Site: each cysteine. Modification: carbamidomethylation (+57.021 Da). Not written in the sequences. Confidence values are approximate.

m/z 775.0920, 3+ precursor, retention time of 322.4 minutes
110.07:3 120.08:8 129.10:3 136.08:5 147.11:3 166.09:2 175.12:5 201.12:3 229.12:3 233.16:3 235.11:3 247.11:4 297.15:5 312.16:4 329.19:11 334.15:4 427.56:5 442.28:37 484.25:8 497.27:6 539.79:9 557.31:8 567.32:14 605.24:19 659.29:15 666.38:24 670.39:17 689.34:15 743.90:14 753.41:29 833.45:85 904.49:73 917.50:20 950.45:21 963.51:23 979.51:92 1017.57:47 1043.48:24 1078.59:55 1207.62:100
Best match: APAIVDVSPEVEVLAYIDLPGR
Est. probability: 98%
Alternatives: none
Chemical formula: C106H171N25O33; Error: +3.0 ppm; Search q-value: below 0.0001; Source protein: glutaminase (BN1205_088480, B9QPK8); Residues: 168-189; Organism: Toxoplasma gondii; Neutral mass: 2322.254 Da
Interpreted peaks: {"136.08": "immonium Y", "175.12": "y1", "201.12": "internal EV-CO", "229.12": "internal EV", "235.11": "internal AY", "312.16": "y3-NH3", "329.19": "y3", "442.28": "y4", "557.31": "y5", "567.32": "b6", "666.38": "b7", "670.39": "y6", "753.41": "b8", "833.45": "y7", "904.49": "y8", "979.51": "b10", "1017.57": "y9", "1078.59": "b11", "1207.62": "b12"}

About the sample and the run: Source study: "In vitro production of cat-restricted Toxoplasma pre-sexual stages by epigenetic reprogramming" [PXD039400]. Organisms in this study: Homo sapiens and Toxoplasma gondii RH. Conditions of this sample: strain: RH AP2XII-1 mAID / AP2XI-2 mAID; material: infected human foreskin fibroblast cells; genotype: AP2XII-1 and AP2XI-2 conditional double knockdown (auxin-inducible degron); treatment: indole-3-acetic acid (AP2 depletion); time: 48 h; medium: DMEM with 10% fetal bovine serum. The protein sample was treated with trypsin for digestion. Instrument: Q Exactive HF.